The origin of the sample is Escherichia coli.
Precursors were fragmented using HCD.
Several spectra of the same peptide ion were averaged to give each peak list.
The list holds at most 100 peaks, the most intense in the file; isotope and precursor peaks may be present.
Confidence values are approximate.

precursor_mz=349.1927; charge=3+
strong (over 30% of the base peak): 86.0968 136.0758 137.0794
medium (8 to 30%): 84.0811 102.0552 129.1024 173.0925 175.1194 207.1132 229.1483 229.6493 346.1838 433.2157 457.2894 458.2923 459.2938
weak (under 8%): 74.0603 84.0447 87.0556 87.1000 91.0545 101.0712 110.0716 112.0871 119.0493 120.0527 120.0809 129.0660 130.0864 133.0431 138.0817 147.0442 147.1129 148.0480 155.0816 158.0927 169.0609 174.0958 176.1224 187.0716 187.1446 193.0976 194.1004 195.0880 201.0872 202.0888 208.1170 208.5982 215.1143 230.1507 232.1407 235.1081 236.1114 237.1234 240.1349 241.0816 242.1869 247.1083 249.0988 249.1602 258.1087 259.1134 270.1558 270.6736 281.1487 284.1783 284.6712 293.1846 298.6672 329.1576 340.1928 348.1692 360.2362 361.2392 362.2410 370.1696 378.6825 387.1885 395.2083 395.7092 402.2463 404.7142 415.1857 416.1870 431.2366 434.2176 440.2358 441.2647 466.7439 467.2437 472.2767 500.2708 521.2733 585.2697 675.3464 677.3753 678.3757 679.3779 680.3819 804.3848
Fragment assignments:
- 84.0447: imm. E-H2O
- 84.0811: imm. K-NH3
- 86.0968: imm. L/I
- 87.0556: imm. N
- 87.1000: imm. L/I isotope
- 102.0552: imm. E
- 112.0871: imm. R-NH3
- 158.0927: y1-NH3
- 175.1194: y1
- 176.1224: y1 isotope
- 208.5982: y4-NH3^2+
- 215.1143: y2-NH3
- 232.1407: y2
- 242.1869: b2
- 298.6672: b5-NH3^2+
- 329.1576: y3-NH3
- 346.1838: y3
- 387.1885: int. KEE
- 433.2157: y4
- 434.2176: y4 isotope
- 466.7439: y8^2+
- 467.2437: y8^2+ isotope
- 472.2767: a4
- 500.2708: b4
- 675.3464: y6
- 804.3848: y7
Best match: IKEELSNGR
Match probability: 99%
PTMs: none
Matched intensity: 28%
Protein's organism: Escherichia coli
Residues the ladder does not order: none